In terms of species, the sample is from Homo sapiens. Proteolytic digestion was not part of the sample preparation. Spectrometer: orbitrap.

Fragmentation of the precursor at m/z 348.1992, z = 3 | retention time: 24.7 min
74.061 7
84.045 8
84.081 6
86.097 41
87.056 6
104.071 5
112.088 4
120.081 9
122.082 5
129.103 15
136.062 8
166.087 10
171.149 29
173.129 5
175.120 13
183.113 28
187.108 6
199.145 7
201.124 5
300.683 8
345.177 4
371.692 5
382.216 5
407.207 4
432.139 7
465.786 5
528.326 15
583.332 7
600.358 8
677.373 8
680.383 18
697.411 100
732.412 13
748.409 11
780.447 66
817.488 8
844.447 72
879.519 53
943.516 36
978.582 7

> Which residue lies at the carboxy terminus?
Arginine [R].

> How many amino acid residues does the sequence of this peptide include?
Its length is 9 residues.

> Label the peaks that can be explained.
ion	m/z
imm T	74.061
imm R-NH3	112.088
a2	171.149
y1	175.120
b2	199.145
y5 2+	300.683
y5-NH3	583.332
y5	600.358
y6-NH3	680.383
y6	697.411
y7-CH4SO	780.447
y7	844.447
y8-CH4SO	879.519
y8	943.516

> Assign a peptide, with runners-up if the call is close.
VVM[Oxidation]PPTRAR
Certainty: 0.99
Alternatives: none close